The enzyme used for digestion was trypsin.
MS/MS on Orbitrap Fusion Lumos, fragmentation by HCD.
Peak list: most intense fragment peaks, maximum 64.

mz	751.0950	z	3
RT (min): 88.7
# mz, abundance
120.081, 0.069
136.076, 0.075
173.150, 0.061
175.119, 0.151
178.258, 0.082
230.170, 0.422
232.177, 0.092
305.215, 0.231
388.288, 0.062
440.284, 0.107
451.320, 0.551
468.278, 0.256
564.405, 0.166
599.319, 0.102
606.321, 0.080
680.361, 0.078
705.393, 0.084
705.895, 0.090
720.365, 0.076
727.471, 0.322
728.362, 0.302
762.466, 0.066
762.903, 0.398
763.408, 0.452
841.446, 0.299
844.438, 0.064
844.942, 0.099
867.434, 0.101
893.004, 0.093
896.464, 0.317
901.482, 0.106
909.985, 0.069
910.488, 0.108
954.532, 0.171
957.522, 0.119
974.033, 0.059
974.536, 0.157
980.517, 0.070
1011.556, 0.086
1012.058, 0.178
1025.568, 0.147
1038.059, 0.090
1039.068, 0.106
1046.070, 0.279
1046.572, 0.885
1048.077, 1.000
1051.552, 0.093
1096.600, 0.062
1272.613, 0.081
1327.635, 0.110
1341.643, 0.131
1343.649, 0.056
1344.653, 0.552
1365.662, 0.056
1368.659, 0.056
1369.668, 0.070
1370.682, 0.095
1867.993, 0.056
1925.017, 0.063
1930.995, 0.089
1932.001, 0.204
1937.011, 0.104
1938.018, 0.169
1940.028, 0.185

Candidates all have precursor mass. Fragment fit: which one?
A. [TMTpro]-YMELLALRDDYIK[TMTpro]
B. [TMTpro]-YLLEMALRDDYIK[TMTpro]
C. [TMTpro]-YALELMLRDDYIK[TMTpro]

A, which is [TMTpro]-YMELLALRDDYIK[TMTpro].

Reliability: confident
Fragment assignments: {"y1": 451.320, "b10^2+ 13C": 763.408, "b10^2+": 762.903, "y3": 727.471, "b3": 728.362, "b4": 841.446, "b1": 468.278, "cleaved tag": 305.215, "b5": 954.532, "y2": 564.405, "b6": 1025.568, "y5": 957.522, "a1": 440.284, "b2": 599.319, "b11^2+ 13C": 844.942, "b9^2+ 13C": 705.895, "b9^2+": 705.393, "immonium Y": 136.076, "y10^2+": 762.466, "b11^2+": 844.438, "y6-NH3": 1096.600}